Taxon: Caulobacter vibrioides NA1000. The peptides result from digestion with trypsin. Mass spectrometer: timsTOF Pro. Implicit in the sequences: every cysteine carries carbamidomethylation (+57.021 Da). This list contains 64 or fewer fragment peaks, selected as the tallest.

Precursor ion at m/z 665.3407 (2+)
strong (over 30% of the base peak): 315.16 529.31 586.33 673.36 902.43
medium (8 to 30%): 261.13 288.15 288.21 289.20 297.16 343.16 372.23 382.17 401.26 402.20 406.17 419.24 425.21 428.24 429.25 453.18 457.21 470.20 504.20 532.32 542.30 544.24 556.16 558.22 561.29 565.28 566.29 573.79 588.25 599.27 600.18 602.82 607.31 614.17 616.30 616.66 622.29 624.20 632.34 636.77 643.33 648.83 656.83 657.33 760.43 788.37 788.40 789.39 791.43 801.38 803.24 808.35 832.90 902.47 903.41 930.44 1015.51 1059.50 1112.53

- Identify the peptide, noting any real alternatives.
  VTNLNDSGPGSLR [99%]

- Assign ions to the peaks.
  - 902.43: y9
- 673.36: y7
- 586.33: y6
- 315.16: b3
- 529.31: y5
- 801.38: b8
- 1015.51: y10
- 542.30: b5
- 657.33: b6
- 565.28: y11^2+
- 297.16: b3-H2O
- 788.40: y8
- 1112.53: y11-NH3
- 607.31: y12-NH3^2+
- 656.83: parent-NH3^2+

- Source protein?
  Pectate lyase (CCNA_03254, A0A0H3CB70), residues 51 to 63.

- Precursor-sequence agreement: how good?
  With a calculated m/z of 665.3415, the error comes to -1.2 ppm.